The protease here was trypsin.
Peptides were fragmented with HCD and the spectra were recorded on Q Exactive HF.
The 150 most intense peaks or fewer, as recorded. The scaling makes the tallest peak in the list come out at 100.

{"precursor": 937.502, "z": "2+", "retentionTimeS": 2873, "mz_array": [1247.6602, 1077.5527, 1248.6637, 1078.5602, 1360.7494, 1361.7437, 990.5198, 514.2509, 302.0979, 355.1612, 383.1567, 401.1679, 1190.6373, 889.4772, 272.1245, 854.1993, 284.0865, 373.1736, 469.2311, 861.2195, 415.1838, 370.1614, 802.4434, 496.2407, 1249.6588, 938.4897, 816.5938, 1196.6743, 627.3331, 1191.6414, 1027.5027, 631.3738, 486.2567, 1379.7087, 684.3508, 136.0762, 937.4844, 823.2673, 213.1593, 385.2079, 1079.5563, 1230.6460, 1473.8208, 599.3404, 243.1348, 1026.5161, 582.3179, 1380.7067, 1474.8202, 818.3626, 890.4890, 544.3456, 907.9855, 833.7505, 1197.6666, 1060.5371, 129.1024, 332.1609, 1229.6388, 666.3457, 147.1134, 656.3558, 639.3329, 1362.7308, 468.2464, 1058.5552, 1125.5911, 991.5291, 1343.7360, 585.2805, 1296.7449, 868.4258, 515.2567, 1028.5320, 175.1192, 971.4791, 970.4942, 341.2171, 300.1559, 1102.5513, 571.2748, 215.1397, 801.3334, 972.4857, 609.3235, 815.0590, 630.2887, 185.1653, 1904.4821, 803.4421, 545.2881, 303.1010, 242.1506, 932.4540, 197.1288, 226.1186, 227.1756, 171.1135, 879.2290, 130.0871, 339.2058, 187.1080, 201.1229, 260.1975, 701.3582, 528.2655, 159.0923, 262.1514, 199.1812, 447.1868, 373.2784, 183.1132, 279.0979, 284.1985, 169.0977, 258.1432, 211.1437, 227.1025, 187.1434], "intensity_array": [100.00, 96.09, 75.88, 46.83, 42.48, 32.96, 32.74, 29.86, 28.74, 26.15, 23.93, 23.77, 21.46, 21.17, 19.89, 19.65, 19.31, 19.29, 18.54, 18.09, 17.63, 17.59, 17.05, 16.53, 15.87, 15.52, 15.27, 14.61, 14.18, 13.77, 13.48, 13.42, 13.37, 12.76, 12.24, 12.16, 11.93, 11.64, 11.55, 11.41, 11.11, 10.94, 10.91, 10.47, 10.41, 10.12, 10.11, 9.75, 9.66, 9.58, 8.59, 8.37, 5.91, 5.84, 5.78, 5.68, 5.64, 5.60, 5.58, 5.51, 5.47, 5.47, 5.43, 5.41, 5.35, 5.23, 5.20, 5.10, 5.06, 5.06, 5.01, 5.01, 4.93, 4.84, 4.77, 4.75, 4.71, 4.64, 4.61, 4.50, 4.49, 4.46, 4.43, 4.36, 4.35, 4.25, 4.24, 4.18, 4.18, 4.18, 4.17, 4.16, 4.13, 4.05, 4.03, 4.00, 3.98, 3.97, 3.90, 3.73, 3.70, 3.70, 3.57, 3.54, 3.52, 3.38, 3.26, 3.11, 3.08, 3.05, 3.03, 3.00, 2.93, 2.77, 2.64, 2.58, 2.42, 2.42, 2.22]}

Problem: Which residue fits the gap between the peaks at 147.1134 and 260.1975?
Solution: The interval measures 113.0841 and matches leucine or isoleucine (L/I), residue mass 113.0841.

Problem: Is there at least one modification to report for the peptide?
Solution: No reportable modification.

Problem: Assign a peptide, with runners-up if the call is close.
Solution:
#1 EGDVLLGISTSGNSGNIIK	0.99

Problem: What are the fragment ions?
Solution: 147.1134 y1; 260.1975 y2; 373.2784 y3; 544.3456 y5; 631.3738 y6; 802.4434 y8; 889.4772 y9; 990.5198 y10; 1077.5527 y11; 1190.6373 y12; 1247.6602 y13; 1360.7494 y14; 1473.8208 y15; 302.0979 b3; 401.1679 b4; 514.2509 b5; 627.3331 b6; 684.3508 b7; 129.1024 y1-18; 130.0871 y1-17; 1060.5371 y11-17; 1229.6388 y13-18; 1230.6460 y13-17; 1343.7360 y14-17; 284.0865 b3-18; 383.1567 b4-18; 496.2407 b5-18; 609.3235 b6-18; 666.3457 b7-18; 373.1736 a4; 486.2567 a5; 599.3404 a6; 171.1135 internal-LG; 183.1132 internal-IS-18; 185.1653 internal-VL-28; 199.1812 internal-LL-28; 201.1229 internal-IS; 213.1593 internal-VL; 227.1756 internal-LL; 258.1432 internal-GIS; 272.1245 internal-GDV; 284.1985 internal-LLG; 341.2171 internal-NII; 385.2079 internal-GDVL; 303.1010 b3 isotope; 515.2567 b5 isotope; 803.4421 y8 isotope; 991.5291 y10 isotope; 1078.5602 y11 isotope; 1079.5563 y11 2nd isotope; 1191.6414 y12 isotope; 1248.6637 y13 isotope; 1249.6588 y13 2nd isotope; 1361.7437 y14 isotope; 1474.8202 y15 isotope

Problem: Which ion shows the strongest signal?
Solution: m/z 1247.6602 is y13: the last 13 residues (GISTSGNSGNIIK), charge 1+.

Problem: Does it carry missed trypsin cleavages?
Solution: No site was missed.